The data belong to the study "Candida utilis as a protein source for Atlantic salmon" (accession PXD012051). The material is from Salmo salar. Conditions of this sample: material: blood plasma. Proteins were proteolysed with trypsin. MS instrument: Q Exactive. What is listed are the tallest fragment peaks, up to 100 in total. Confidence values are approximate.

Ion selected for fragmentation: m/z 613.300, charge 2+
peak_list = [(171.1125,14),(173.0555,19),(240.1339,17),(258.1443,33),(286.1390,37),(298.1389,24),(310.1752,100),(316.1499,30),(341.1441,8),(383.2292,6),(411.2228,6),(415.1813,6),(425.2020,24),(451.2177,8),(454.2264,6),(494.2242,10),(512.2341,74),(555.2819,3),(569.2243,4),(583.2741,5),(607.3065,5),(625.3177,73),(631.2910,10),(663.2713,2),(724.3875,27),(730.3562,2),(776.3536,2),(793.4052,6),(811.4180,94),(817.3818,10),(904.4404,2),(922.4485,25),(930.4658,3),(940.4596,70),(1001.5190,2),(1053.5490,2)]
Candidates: {"DGLESVISDYK": "99%"}
Modified residues: none
Formula: C53H84N12O21
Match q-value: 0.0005
Taxon: Salmo salar
Explained peaks:
GL internal	171.1125
b2	173.0555
a3	258.1443
b3	286.1390
ESV-H2O internal	298.1389
y2	310.1752
ESV internal	316.1499
b4	415.1813
y3	425.2020
y4-H2O	494.2242
y4	512.2341
b6-H2O	583.2741
y5-H2O	607.3065
y5	625.3177
y6	724.3875
y7-H2O	793.4052
y7	811.4180
y8-H2O	922.4485
y8	940.4596
y9	1053.5490